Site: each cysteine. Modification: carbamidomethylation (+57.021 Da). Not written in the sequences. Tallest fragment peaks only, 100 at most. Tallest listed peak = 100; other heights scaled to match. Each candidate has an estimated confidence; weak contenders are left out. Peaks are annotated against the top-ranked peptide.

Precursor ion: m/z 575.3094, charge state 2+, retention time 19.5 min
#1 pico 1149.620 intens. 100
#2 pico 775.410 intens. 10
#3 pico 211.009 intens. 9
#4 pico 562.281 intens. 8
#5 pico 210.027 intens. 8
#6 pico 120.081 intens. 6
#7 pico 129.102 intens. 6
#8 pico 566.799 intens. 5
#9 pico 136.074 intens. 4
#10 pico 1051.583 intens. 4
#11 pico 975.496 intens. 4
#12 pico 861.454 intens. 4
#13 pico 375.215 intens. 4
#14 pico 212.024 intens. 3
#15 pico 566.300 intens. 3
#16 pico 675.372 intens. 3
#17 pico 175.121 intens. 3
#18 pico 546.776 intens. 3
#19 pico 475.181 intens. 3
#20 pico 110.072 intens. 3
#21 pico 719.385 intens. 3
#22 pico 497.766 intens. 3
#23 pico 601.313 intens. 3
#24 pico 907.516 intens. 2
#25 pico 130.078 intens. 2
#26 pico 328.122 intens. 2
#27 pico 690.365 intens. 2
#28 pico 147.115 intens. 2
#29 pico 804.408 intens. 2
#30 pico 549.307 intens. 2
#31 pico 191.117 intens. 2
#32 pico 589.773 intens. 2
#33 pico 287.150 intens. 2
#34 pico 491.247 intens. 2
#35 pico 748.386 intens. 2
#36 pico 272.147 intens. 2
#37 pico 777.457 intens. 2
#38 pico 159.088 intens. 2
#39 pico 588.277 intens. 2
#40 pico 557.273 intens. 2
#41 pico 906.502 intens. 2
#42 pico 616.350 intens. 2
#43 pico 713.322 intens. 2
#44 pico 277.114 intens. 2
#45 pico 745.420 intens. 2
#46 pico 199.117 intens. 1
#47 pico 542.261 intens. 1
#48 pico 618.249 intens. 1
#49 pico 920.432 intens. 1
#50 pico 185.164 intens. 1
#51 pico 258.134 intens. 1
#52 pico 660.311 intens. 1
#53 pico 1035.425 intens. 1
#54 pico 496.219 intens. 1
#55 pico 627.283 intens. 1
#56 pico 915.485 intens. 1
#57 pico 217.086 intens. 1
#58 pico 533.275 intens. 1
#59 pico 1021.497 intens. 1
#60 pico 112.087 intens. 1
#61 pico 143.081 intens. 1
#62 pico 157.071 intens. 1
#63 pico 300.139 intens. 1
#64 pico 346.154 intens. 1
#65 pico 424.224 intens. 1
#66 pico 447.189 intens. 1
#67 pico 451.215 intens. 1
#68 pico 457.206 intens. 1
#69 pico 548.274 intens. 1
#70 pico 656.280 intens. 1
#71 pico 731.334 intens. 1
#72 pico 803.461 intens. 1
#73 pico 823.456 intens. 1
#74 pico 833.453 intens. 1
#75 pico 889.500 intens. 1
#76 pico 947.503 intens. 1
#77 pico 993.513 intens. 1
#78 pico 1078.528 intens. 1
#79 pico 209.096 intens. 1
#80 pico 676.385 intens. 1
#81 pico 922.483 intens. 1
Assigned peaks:
- 112.087: imm. R-NH3
- 120.081: imm. F
- 175.121: y1
- 191.117: a2
- 375.215: b3
- 549.307: y4
- 566.300: p-H2O++
- 566.799: p-NH3++
- 601.313: b5
- 748.386: b6
- 775.410: y6
- 861.454: b7
- 975.496: b8
- 1149.620: p
What it could be: {"AFRPEFLNR": "85%", "none of these": "15%"}
Chemical formula: C53H80N16O13 | Calculated mass: 1148.6091 Da | Error: -4.2 ppm | Order not fixed by the main ion series: A1-R3, P4-E5

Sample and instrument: Origin (species): Bacillus thuringiensis. The peptides come from proteins digested with trypsin. These spectra were measured on TripleTOF 6600.